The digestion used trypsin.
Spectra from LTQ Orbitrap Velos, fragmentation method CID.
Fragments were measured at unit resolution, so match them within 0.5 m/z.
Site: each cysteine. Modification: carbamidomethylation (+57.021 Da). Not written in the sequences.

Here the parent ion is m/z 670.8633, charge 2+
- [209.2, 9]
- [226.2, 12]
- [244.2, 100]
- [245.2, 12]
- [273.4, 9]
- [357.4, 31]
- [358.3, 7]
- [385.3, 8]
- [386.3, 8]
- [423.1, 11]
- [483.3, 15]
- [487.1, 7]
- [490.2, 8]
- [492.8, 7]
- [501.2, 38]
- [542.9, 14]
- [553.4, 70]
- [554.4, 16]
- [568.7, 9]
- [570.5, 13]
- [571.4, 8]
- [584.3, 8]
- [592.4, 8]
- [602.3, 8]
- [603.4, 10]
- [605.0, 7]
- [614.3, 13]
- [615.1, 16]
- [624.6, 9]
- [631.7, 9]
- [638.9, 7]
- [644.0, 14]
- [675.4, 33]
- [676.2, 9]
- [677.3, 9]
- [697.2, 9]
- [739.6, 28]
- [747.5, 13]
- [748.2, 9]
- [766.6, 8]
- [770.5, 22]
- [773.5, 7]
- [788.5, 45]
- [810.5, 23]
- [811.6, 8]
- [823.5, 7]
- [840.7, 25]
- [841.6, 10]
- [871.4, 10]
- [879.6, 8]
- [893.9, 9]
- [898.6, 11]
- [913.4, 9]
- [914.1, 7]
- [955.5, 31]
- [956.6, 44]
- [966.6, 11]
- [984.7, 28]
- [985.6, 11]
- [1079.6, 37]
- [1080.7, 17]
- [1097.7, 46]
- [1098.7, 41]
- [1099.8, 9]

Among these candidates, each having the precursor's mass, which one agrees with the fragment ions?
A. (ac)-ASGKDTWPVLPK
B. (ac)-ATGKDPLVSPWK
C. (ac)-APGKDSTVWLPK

Option A, (ac)-ASGKDTWPVLPK. Matched b and y fragment ions: 15 for A, 1 for B and 7 for C.

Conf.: 0.99
Peak identities: 226.2 is y2-H2O+, 244.2 is y2+, 357.4 is y3+, 386.3 is b4+, 483.3 is b5-H2O+, 492.8 is b9++, 501.2 is b5+, 553.4 is y5+, 554.4 is y5+ iso1, 584.3 is b6-H2O+, 602.3 is b6+, 739.6 is y6+, 770.5 is b7-H2O+, 788.5 is b7+, 823.5 is y7-NH3+, 840.7 is y7+, 841.6 is y7+ iso1, 955.5 is y8+, 966.6 is b9-H2O+, 984.7 is b9+, 985.6 is b9+ iso1, 1079.6 is b10-H2O+, 1097.7 is b10+, 1098.7 is b10+ iso1